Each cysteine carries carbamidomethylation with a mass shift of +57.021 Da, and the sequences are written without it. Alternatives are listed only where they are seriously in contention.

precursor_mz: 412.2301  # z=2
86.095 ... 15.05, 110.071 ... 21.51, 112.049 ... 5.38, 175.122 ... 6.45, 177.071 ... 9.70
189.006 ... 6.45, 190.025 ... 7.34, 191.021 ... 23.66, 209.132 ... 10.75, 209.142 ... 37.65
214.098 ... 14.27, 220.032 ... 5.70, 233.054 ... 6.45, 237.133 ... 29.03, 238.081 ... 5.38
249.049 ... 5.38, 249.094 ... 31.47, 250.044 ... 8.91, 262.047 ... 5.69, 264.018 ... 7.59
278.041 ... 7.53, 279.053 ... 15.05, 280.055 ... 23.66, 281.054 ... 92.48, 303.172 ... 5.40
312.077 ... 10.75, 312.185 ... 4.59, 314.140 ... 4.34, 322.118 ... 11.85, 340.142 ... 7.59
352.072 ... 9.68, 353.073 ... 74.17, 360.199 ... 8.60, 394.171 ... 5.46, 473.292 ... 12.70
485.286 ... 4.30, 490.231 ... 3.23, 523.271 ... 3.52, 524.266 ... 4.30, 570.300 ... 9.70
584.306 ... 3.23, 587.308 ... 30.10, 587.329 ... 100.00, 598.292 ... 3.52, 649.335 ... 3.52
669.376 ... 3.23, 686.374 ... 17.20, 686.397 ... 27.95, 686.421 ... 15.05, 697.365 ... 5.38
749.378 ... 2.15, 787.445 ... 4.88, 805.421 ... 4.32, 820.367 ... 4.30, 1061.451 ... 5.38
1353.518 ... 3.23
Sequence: HVNLGAGR (secure, 99%)
Theoretical neutral mass: 822.4460 Da
Intensity explained: 34%
Backbone bonds with an ion: 6 of 7
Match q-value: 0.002
Source protein: 2,3-bisphosphoglycerate-independent phosphoglycerate mutase (gpmI, Q8XDE9)
Specificity: one end was not made by the enzyme
Residues whose order the peaks leave open: A6-G7
Marked peaks: 86.095 imm. L/I, 110.071 imm. H, 175.122 y1, 209.142 a2, 237.133 b2, 303.172 y3, 360.199 y4, 473.292 y5, 570.300 y6-NH3, 587.329 y6, 649.335 b7, 669.376 y7-NH3, 686.397 y7

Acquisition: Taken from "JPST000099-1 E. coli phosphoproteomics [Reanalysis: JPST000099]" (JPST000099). Sample source (organism): Escherichia coli. Conditions of this sample: extract: phosphopeptide enrichment. Proteins were cut into peptides with trypsin. What were the spectra measured on? TripleTOF 5600.